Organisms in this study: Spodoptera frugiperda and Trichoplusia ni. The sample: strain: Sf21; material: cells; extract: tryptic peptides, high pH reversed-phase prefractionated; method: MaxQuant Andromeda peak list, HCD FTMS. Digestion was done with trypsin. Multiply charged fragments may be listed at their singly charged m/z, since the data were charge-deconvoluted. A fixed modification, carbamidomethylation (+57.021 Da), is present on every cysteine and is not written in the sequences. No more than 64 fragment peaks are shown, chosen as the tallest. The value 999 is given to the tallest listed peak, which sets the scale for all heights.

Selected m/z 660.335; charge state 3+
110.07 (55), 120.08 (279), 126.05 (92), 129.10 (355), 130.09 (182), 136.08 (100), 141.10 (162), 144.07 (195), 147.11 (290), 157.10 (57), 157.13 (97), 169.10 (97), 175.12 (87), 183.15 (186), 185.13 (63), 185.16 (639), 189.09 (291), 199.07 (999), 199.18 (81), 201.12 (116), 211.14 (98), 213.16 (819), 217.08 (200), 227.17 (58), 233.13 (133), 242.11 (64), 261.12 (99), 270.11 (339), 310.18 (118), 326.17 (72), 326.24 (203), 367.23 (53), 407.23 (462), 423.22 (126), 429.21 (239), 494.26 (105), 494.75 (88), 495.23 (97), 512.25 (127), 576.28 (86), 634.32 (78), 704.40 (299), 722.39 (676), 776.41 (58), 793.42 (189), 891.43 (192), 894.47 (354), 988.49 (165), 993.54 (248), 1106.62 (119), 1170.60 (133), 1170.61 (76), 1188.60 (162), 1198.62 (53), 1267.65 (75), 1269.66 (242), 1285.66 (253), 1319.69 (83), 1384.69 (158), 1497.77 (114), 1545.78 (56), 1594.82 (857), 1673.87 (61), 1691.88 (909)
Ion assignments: immonium F = 120.08; y1-H2O = 129.10; y1-NH3 = 130.09; immonium Y = 136.08; internal AP-CO = 141.10; y1 = 147.11; internal AP = 169.10; internal PI-CO = 183.15; a2 = 189.09; b2-H2O = 199.07; internal LS = 201.12; internal PI = 211.14; b2 = 217.08; internal PY-CO = 233.13; internal PY = 261.12; b3-H2O = 270.11; y2 = 310.18; internal PID = 326.17; y3 = 407.23; internal PPID = 423.22; y4 = 494.26; y6 = 704.40; internal PIDFFR = 776.41; y10 = 1269.66; y11 = 1384.69; y12 = 1497.77; y13 = 1594.82; y14-H2O = 1673.87; y14 = 1691.88
Sequence: DTAPPIDFFRDPLSPYK - 0.99
Modified residues: none
Chemical formula: C93H135N21O27
Monoisotopic mass: 1977.9836 Da
Intensity explained: 55%
Cleavages seen: 11 of 16
From protein: Solute carrier family 12 member 9 (LOC118280571, A0A9R0DXR0)
Residues: 654-670
Observed mass: 1977.983 Da